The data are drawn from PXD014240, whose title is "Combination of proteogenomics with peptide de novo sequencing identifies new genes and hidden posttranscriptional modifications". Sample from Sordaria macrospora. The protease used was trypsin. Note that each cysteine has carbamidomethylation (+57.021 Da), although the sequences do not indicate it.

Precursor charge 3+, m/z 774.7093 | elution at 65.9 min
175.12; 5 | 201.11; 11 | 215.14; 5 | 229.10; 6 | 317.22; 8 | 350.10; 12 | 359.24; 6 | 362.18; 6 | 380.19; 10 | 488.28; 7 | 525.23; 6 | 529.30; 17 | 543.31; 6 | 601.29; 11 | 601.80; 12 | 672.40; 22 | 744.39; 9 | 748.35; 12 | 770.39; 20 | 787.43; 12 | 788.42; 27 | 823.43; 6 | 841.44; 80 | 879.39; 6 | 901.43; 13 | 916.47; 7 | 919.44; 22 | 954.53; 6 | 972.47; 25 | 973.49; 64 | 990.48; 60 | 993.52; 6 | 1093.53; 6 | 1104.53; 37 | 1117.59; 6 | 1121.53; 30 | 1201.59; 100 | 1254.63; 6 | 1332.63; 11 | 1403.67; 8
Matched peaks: [(175.12, "y(1) +R"), (359.24, "y(3) +AL"), (488.28, "y(4) +E"), (672.40, "y(6) +AL"), (787.43, "y(7) +D"), (916.47, "y(8) +E"), (973.49, "y(9) +G"), (1104.53, "y(10) +M"), (1201.59, "y(11) +P"), (1332.63, "y(12) +M"), (1403.67, "y(13) +A"), (380.19, "b(3) +EIH"), (788.42, "b(7)"), (919.44, "b(8) +M"), (990.48, "b(9) +A"), (1121.53, "b(10) +M"), (362.18, "b(3)-H2O"), (770.39, "b(7)-H2O"), (901.43, "b(8)-H2O"), (972.47, "b(9)-H2O"), (215.14, "a(2)"), (1093.53, "a(10)"), (201.11, "int MP-CO"), (229.10, "int MP")]
Match: EIHLGTHMAMPMGEDALEALR
P(correct): 99%
Mods: none; Formula: C98H160N28O31S3; Error: +4.1 ppm; Explained intensity: 71%; Cleavages seen: 13 of 20; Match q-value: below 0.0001; Source protein: Twinfilin (SMACR_05307, A0A8S8ZSN1); Location: 174-194; Taxon: Sordaria macrospora; Neutral mass: 2321.106 Da
Likely interfering peptide: SDM(+15.99)FAENAWHYIPGGTPDLGK, 3+, precursor 774.69. Ions: y(3) 317.22, b(3) 350.10, y(5) 529.30, y(8) 744.39, y(9) 841.44, y(10) 954.53, y(11) 1117.59